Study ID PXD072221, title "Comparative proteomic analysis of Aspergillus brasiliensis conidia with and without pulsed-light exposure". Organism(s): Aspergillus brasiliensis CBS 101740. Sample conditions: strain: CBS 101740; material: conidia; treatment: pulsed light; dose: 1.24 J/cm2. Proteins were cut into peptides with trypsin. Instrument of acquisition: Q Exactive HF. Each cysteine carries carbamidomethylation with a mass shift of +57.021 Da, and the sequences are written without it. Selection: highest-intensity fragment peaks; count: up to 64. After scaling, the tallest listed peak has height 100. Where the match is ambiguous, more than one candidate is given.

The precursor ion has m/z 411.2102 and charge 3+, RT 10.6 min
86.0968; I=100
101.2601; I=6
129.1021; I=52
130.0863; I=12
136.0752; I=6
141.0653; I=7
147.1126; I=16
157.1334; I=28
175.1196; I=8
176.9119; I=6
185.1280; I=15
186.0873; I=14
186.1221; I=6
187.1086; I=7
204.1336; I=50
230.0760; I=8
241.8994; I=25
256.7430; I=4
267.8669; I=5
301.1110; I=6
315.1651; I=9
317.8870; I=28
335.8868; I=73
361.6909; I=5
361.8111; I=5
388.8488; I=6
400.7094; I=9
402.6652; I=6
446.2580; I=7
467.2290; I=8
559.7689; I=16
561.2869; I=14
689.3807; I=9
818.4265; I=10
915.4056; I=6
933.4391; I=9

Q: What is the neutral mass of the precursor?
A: With 1.00728 as the proton mass, (m/z − 1.00728) × 3 = 1230.609 Da.

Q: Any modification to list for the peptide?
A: Nope.

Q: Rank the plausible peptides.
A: LANDEKDLEGK 99%

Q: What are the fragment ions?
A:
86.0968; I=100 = immonium L/I
101.2601; I=6 = n/a
129.1021; I=52 = y1-H2O
130.0863; I=12 = y1-NH3
136.0752; I=6 = n/a
141.0653; I=7 = n/a
147.1126; I=16 = y1
157.1334; I=28 = a2
175.1196; I=8 = n/a
176.9119; I=6 = n/a
185.1280; I=15 = b2
186.0873; I=14 = int AN
186.1221; I=6 = y2-H2O
187.1086; I=7 = y2-NH3
204.1336; I=50 = y2
230.0760; I=8 = int ND
241.8994; I=25 = n/a
256.7430; I=4 = n/a
267.8669; I=5 = n/a
301.1110; I=6 = int AND
315.1651; I=9 = y3-H2O
317.8870; I=28 = n/a
335.8868; I=73 = n/a
361.6909; I=5 = n/a
361.8111; I=5 = n/a
388.8488; I=6 = n/a
400.7094; I=9 = y7-H2O++
402.6652; I=6 = n/a
446.2580; I=7 = y4
467.2290; I=8 = y8++
559.7689; I=16 = y10++
561.2869; I=14 = y5
689.3807; I=9 = y6
818.4265; I=10 = y7
915.4056; I=6 = n/a
933.4391; I=9 = n/a